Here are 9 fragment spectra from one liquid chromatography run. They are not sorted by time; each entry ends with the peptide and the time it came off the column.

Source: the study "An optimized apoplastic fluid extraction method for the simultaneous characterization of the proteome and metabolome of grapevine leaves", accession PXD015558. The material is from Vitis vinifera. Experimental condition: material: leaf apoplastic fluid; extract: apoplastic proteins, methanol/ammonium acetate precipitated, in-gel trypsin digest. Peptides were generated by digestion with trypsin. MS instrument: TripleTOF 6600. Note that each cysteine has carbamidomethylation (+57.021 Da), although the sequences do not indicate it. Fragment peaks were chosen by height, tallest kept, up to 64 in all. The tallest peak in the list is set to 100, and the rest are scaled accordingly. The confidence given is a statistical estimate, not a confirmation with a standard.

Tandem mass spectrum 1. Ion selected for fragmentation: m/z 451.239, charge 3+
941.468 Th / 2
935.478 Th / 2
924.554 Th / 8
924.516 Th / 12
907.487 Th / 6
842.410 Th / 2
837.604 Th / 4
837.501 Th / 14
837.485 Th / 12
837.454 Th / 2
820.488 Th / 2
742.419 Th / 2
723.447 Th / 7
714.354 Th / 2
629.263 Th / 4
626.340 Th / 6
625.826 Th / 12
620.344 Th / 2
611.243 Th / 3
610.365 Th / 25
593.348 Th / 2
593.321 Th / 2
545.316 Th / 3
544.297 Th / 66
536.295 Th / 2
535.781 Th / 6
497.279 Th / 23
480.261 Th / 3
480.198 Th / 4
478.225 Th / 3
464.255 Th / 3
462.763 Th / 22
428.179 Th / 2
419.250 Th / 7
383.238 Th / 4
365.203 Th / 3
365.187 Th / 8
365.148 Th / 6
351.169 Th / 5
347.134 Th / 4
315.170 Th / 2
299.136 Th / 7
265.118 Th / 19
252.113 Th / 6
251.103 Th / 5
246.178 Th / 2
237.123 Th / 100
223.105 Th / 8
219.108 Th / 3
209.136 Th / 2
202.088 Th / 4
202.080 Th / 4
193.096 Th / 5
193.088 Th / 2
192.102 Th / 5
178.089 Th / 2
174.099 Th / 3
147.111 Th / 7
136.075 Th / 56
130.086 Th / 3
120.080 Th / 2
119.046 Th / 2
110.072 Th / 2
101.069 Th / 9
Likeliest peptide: TYYSNLINHVK
Confidence: almost certain
Next best: none in contention
What each peak is:
147.11 → y1
246.18 → y2
383.24 → y3
497.28 → y4
610.37 → y5
723.45 → y6
837.50 → y7
419.25 → y7++
924.52 → y8
462.76 → y8++
544.30 → y9++
625.83 → y10++
265.12 → b2
428.18 → b3
629.26 → b5
130.09 → y1-NH3
480.26 → y4-NH3
593.35 → y5-NH3
907.49 → y8-NH3
535.78 → y9-NH3++
611.24 → b5-H2O
237.12 → a2
202.08 → int. SN
223.11 → int. YS-CO
251.10 → int. YS
315.17 → int. SNL
347.13 → int. YSN-H2O
351.17 → int. NHV
365.15 → int. YSN
365.19 → int. INH
464.26 → int. INHV
478.23 → int. YSNL
110.07 → imm. H
136.08 → imm. Y
tR = 33.4 min

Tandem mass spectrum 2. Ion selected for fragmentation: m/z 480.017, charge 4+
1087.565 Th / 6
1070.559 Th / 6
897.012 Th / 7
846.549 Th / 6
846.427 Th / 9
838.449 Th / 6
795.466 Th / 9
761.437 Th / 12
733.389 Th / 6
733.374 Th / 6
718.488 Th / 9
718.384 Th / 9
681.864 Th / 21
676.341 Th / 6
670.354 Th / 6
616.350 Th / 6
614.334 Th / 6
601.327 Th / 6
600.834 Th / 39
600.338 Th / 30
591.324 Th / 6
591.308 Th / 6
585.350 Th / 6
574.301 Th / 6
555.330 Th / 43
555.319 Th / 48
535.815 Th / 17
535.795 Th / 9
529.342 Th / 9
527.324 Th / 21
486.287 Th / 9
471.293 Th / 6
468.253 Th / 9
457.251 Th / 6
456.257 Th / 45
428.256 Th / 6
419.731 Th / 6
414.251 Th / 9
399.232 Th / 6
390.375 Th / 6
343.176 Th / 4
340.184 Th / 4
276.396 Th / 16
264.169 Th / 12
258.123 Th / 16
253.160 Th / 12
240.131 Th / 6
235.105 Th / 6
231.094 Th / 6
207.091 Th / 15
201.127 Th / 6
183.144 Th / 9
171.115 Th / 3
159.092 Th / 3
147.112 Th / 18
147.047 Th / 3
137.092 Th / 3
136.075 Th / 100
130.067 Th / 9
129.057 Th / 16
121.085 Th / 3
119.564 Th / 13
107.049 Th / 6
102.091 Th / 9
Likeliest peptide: IREGVYEETVRVPLEK
Confidence: almost certain
Next best: none in contention
What each peak is:
147.11 → y1
486.29 → y4
585.35 → y5
471.29 → y8++
535.82 → y9++
600.34 → y10++
681.86 → y11++
399.23 → b3
456.26 → b4
555.33 → b5
718.38 → b6
130.07 → y2-NH3++
591.32 → y10-H2O++
253.16 → b2-NH3
428.26 → a4
527.32 → a5
231.09 → int. ET
340.18 → int. PLE
343.18 → int. REG
136.08 → imm. Y
600.83 → y10++ M+1
601.33 → y10++ M+2
tR = 31.8 min

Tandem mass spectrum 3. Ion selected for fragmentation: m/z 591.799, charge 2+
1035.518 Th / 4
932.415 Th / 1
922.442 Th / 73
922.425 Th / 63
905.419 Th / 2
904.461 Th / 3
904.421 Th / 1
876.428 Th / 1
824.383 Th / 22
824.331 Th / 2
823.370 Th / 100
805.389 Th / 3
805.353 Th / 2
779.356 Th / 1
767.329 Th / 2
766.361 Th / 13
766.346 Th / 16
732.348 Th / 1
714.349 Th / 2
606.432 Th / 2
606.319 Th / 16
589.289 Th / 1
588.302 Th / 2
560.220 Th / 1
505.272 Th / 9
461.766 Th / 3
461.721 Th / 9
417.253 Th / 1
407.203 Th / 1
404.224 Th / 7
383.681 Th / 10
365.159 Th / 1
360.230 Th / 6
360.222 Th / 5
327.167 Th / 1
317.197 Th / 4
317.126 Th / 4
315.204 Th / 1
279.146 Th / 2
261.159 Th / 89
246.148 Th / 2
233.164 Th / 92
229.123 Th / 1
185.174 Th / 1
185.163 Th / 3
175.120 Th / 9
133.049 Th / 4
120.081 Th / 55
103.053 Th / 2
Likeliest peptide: FLVGCTTSAAR
Confidence: almost certain
Next best: none in contention
What each peak is:
175.12 → y1
246.15 → y2
317.20 → y3
404.22 → y4
505.27 → y5
606.32 → y6
766.35 → y7
383.68 → y7++
823.37 → y8
922.44 → y9
461.72 → y9++
1035.52 → y10
261.16 → b2
360.23 → b3
417.25 → b4
779.36 → b7
229.12 → y2-NH3
588.30 → y6-H2O
589.29 → y6-NH3
805.35 → y8-H2O
904.42 → y9-H2O
905.42 → y9-NH3
233.16 → a2
317.13 → int. VGC
120.08 → imm. F
824.38 → y8 M+1
tR = 27.2 min

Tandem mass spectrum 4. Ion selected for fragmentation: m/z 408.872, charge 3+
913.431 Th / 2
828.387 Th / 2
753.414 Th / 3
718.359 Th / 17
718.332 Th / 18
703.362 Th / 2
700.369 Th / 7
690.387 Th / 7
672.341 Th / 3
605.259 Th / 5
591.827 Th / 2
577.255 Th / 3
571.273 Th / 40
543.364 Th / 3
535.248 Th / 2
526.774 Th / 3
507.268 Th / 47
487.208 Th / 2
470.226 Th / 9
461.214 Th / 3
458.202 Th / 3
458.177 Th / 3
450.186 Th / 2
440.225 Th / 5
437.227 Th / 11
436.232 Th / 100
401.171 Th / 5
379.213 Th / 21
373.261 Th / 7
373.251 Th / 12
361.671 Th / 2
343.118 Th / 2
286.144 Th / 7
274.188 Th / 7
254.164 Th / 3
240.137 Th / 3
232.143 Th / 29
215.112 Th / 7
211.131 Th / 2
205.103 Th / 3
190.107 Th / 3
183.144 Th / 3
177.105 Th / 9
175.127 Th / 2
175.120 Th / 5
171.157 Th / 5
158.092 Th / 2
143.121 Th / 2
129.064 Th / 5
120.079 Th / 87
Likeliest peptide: LPTSDGFAGFGR
Confidence: almost certain
Next best: none in contention
What each peak is:
175.12 → y1
232.14 → y2
379.21 → y3
190.11 → y3++
436.23 → y4
507.27 → y5
913.43 → y9
571.27 → b6
718.33 → b7
158.09 → y1-NH3
215.11 → y2-NH3
828.39 → b9-H2O
183.14 → a2
129.06 → int. AG
286.14 → int. PTS
401.17 → int. PTSD
605.26 → int. PTSDGF
120.08 → imm. F
tR = 39.9 min

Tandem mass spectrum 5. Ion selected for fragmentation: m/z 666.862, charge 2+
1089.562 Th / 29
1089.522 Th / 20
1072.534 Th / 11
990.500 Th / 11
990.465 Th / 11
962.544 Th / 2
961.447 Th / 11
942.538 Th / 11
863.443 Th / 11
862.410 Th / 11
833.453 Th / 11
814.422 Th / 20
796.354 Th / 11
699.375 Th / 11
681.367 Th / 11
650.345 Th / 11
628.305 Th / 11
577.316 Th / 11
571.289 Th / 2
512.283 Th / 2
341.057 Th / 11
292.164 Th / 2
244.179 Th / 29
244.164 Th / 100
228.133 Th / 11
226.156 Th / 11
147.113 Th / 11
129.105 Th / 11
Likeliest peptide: AGVYKENVEVPK
Confidence: almost certain
Next best: none in contention
What each peak is:
147.11 → y1
244.16 → y2
814.42 → y7
942.54 → y8
228.13 → b3
990.50 → b9
1089.56 → b10
129.11 → y1-H2O
226.16 → y2-H2O
1072.53 → b10-NH3
292.16 → int. YK
tR = 22.2 min

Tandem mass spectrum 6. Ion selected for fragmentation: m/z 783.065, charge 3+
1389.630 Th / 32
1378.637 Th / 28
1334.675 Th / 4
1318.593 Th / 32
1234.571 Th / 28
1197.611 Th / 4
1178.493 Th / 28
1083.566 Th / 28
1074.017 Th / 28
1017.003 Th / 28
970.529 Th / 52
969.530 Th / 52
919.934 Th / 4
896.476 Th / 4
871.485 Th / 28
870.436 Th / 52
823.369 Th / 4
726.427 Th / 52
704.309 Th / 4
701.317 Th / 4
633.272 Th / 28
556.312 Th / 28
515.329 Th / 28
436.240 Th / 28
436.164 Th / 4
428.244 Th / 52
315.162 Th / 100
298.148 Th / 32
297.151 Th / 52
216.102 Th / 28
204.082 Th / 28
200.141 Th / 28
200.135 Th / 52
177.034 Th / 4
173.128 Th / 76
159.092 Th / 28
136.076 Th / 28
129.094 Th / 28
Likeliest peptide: VTNIQFYM(ox)HDIVSGPNPTAVK
Confidence: almost certain
Next best: none in contention
What each peak is:
515.33 → y5
726.43 → y7
870.44 → y9
969.53 → y10
1197.61 → y12
1334.68 → y13
896.48 → y16++
1017.00 → y18++
1074.02 → y19++
315.16 → b3
428.24 → b4
556.31 → b5
633.27 → b10++
1378.64 → b11
297.15 → b3-H2O
298.15 → b3-NH3
173.13 → a2
136.08 → imm. Y
970.53 → y10 M+1
tR = 40.1 min

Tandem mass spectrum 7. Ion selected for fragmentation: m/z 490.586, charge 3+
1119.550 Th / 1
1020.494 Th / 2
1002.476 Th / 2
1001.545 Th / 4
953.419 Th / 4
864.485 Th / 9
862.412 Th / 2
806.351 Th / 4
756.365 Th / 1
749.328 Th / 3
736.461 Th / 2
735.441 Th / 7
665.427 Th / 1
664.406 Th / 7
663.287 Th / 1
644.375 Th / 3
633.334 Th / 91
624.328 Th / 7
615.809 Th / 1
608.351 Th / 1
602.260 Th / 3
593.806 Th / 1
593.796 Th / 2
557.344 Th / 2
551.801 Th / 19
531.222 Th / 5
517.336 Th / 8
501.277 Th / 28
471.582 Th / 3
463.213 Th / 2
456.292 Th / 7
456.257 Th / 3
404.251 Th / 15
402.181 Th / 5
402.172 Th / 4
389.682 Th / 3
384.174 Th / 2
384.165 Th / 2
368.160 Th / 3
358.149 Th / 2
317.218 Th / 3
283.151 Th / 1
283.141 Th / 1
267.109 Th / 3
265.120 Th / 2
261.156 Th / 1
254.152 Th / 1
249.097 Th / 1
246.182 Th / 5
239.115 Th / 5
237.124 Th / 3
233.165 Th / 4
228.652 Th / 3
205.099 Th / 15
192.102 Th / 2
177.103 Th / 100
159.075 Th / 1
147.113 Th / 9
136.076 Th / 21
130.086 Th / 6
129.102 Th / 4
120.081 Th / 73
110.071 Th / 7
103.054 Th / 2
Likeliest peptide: GFYTHEAFISAVK
Confidence: almost certain
Next best: none in contention
What each peak is:
147.11 → y1
246.18 → y2
317.22 → y3
404.25 → y4
517.34 → y5
664.41 → y6
735.44 → y7
864.49 → y8
1001.55 → y9
501.28 → y9++
551.80 → y10++
633.33 → y11++
471.58 → y12+++
205.10 → b2
368.16 → b3
806.35 → b7
953.42 → b8
129.10 → y1-H2O
130.09 → y1-NH3
624.33 → y11-H2O++
177.10 → a2
159.08 → int. SA
233.17 → int. FI-CO
237.12 → int. YT-CO
239.12 → int. TH
249.10 → int. HE-H2O
261.16 → int. FI
265.12 → int. YT
267.11 → int. HE
384.17 → int. YTH-H2O
402.18 → int. YTH
531.22 → int. YTHE
110.07 → imm. H
120.08 → imm. F
136.08 → imm. Y
tR = 35.7 min

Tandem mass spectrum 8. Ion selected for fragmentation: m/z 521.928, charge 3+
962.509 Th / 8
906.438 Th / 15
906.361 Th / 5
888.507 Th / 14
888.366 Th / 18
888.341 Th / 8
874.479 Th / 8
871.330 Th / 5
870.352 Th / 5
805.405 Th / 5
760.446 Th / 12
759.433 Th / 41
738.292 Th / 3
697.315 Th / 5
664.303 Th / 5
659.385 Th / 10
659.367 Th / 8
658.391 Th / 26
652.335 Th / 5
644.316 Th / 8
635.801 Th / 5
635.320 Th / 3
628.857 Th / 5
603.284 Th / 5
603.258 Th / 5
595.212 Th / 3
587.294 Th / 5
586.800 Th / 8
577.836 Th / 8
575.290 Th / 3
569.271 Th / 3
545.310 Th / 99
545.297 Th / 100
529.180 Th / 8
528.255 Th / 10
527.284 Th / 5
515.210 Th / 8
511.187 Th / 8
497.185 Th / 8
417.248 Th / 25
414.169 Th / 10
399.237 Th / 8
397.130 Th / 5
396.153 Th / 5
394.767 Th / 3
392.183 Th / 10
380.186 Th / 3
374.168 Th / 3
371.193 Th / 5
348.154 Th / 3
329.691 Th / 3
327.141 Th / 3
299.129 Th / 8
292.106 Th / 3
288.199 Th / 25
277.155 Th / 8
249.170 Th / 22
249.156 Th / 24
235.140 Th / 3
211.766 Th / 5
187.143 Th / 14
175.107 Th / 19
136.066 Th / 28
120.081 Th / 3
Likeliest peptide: IYDPNSDTLQELR
Confidence: almost certain
Next best: none in contention
What each peak is:
288.20 → y2
417.25 → y3
545.31 → y4
658.39 → y5
329.69 → y5++
759.43 → y6
874.48 → y7
586.80 → y10++
644.32 → y11++
277.16 → b2
392.18 → b3
603.28 → b5
906.36 → b8
399.24 → y3-H2O
527.28 → y4-H2O
635.32 → y11-H2O++
635.80 → y11-NH3++
374.17 → b3-H2O
888.37 → b8-H2O
249.16 → a2
575.29 → a5
371.19 → int. LQE
414.17 → int. DPNS
515.21 → int. PNSDT
587.29 → y10++ M+1
659.39 → y5 M+1
760.45 → y6 M+1
tR = 37.7 min

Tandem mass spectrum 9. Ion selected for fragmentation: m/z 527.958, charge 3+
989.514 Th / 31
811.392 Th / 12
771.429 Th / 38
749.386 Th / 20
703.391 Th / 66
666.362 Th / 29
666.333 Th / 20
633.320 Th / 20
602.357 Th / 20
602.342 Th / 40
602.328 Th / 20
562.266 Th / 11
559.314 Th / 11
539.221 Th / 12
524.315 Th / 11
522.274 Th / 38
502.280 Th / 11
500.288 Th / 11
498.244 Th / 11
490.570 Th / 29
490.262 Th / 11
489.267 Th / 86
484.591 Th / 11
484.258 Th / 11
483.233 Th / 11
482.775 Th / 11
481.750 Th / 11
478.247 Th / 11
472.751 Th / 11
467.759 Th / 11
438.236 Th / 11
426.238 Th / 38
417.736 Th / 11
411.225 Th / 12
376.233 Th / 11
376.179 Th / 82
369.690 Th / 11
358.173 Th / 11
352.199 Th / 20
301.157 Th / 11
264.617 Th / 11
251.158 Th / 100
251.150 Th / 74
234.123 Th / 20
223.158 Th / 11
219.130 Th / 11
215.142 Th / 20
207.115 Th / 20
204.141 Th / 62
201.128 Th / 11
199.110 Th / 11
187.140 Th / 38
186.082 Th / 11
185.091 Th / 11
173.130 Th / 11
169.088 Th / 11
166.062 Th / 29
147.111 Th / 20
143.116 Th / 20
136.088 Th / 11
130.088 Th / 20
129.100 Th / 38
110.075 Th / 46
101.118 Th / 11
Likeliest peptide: IHTNKDGITLIGDGK
Confidence: almost certain
Next best: none in contention
What each peak is:
147.11 → y1
204.14 → y2
376.18 → y4
489.27 → y5
602.36 → y6
703.39 → y7
666.36 → y13++
490.26 → y14+++
251.15 → b2
352.20 → b3
129.10 → y1-H2O
130.09 → y1-NH3
301.16 → y3-H2O
358.17 → y4-H2O
749.39 → b7-NH3
481.75 → b9-H2O++
223.16 → a2
522.27 → parent-NH3+++
tR = 23.8 min